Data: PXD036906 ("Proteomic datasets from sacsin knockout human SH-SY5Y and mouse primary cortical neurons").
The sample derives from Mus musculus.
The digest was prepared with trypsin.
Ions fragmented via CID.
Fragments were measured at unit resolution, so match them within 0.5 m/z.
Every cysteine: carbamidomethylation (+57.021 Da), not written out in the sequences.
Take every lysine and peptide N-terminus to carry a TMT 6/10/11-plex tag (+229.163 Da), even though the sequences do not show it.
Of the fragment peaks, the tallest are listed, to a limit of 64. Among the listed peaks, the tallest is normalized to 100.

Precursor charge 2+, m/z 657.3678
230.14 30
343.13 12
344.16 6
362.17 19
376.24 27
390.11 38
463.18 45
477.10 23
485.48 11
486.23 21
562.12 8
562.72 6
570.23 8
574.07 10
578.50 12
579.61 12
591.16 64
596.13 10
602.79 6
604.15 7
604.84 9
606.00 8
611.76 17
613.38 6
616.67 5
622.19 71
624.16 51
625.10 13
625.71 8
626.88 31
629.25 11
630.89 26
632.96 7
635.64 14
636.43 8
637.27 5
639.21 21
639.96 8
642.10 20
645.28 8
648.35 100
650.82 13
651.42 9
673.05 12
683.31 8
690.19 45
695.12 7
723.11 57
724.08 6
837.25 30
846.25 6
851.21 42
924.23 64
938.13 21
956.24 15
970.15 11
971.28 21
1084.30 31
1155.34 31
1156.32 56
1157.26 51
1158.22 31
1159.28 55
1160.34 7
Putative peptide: CSFVQSK [99%]
PTMs: only the fixed ones
Theoretical neutral mass: 1312.7215 Da
Precursor mass error: -0.3 ppm
Explained intensity: 46%
Backbone bonds with an ion: 6 of 6
Fragment matches: a1 at 362.17 | y1 at 376.24 | b1 at 390.11 | y2 at 463.18 | b2 at 477.10 | y3-NH3 at 574.07 | y3 at 591.16 | a3 at 596.13 | b3 at 624.16 | b3 isotope at 625.10 | p-H2O++ at 648.35 | y4 at 690.19 | a4 at 695.12 | b4 at 723.11 | b4 isotope at 724.08 | y5 at 837.25 | b5 at 851.21 | y6 at 924.23 | b6 at 938.13